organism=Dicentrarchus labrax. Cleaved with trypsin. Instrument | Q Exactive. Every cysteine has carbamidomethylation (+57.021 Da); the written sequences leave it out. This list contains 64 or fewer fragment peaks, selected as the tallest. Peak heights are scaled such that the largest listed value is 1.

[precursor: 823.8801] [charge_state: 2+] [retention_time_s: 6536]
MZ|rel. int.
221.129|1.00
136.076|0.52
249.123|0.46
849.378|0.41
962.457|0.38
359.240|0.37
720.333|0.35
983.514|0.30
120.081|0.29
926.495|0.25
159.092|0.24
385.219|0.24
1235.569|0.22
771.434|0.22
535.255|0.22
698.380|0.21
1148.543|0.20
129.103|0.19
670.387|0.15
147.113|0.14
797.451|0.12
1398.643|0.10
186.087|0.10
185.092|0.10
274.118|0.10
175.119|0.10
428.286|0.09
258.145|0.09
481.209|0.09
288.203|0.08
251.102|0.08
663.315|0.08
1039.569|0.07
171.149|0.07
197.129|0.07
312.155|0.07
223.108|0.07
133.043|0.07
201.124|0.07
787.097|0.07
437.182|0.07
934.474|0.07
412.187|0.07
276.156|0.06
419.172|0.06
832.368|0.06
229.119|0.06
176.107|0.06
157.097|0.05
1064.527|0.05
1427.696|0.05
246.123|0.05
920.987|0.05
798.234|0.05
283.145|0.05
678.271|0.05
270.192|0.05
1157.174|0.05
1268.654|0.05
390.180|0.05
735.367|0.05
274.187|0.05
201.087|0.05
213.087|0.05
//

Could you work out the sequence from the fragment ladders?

The precursor ion at m/z 823.8801 carries charge 2+, so its neutral mass is 1645.746 Da.

y series (read from the C-terminus; start 19.018, water plus a proton):
y1 147.113: +128.095 = K
y2 276.156: +129.043 = E
y4 535.255: +259.099 = perhaps C(+57.02) + V, or M + Q (order unknown)
y5 663.315: +128.060 = Q
y6 720.333: +57.018 = G
y7 849.378: +129.045 = E
y8 962.457: +113.079 = L/I
y9 1148.543: +186.086 = W
y10 1235.569: +87.026 = S
y11 1398.643: +163.074 = Y
What is left from the last y ion to MH+: 248.11 = perhaps F + T (order unknown)

Start at 1.007 (a proton) and follow the b series from the N-terminus:
b2 249.123: +248.116 = perhaps F + T (order unknown)
b3 412.187: +163.064 = Y

These steps get as far as <gap 248.116>YSWLEGQ<gap 259.099>EK, leaving the gaps open. I and L are not distinguished.

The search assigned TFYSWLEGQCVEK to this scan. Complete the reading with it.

TF weighs 248.116, for the gap of 248.116.
C[+57.0215]V weighs 259.099, for the gap of 259.099.
Calculated mass 1645.745 Da; observed 1645.746 Da.

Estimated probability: 0.99
What each peak is: a2 221.129 | imm Y 136.076 | b2 249.123 | y7 849.378 | y8 962.457 | y6 720.333 | imm F 120.081 | imm W 159.092 | y10 1235.569 | y4 535.255 | y9 1148.543 | y1-18 129.103 | y1 147.113 | y11 1398.643 | GQ internal 186.087 | SW internal 274.118 | y2-18 258.145 | b4-18 481.209 | YS internal 251.102 | y5 663.315 | YS-28 internal 223.108 | imm C(cam) 133.043 | VE-28 internal 201.124 | YSW internal 437.182 | b3 412.187 | y2 276.156 | YSW-18 internal 419.172 | VE internal 229.119 | SW-28 internal 246.123